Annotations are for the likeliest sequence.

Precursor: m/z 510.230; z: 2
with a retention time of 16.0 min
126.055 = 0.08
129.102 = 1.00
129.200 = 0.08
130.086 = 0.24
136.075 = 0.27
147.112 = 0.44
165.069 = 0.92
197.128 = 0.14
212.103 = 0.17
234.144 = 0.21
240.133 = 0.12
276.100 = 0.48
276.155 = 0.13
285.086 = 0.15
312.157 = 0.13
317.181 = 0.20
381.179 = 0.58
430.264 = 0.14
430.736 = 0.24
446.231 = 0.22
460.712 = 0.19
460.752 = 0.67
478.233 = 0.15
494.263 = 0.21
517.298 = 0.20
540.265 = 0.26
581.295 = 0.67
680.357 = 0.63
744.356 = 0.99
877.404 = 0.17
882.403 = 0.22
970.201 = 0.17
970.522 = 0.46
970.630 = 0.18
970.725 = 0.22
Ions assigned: 129.102 [y1-H2O], 130.086 [y1-NH3], 136.075 [imm Y], 147.112 [y1], 212.103 [b2-CH4SO], 234.144 [y2], 276.100 [b2], 317.181 [y3-CH4SO], 381.179 [y3], 430.264 [y4-CH4SO], 478.233 [p-CH4SO++], 494.263 [y4], 517.298 [y5-CH4SO], 581.295 [y5], 680.357 [y6-CH4SO], 744.356 [y6]
Proposed sequence: M(+15.99)QYSIM(+15.99)SK 99%
Modified residues: oxidation on M1 and oxidation on M6
Elemental formula: C42H70N10O15S2
Theoretical neutral mass: 1018.4464 Da
Cleavages seen: 6 of 7
Source protein: glutamate--tRNA ligase (SS50377_11077, V6LYG6)
Position in protein: 392-399
Protein's organism: Spironucleus salmonicida
Stretches of unproven order: M1-Q2

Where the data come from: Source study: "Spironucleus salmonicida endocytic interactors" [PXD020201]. organism=Spironucleus salmonicida. Experimental condition: extract: native anti-HA co-immunoprecipitation eluate. The digest was prepared with trypsin. Instrument | Orbitrap Fusion Lumos.